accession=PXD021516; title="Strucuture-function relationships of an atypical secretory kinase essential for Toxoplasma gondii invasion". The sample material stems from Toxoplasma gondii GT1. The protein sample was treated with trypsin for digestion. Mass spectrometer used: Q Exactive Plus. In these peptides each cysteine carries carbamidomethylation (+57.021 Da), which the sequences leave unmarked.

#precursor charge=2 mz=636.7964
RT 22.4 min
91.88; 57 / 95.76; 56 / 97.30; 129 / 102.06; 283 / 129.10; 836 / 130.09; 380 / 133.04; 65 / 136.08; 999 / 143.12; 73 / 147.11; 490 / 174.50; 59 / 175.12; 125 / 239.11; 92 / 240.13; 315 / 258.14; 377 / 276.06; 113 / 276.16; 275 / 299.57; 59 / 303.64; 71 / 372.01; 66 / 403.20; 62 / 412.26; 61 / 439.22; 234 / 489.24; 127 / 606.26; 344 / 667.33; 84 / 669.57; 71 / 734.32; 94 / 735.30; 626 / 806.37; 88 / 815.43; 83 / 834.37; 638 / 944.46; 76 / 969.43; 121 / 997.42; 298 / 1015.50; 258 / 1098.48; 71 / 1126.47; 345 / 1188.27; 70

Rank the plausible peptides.
RGGYGDEVYEK (firm)

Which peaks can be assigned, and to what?
imm(Y) = 136.08, y1-H2O+ = 129.10, b8+ = 834.37, b7+ = 735.30, y1+ = 147.11, y1-NH3+ = 130.09, y2-H2O+ = 258.14, b10+ = 1126.47, b6+ = 606.26, b9+ = 997.42, imm(E) = 102.06, y2+ = 276.16, y3+ = 439.22, y5+ = 667.33, b6++ = 303.64, y10-H2O+ = 1098.48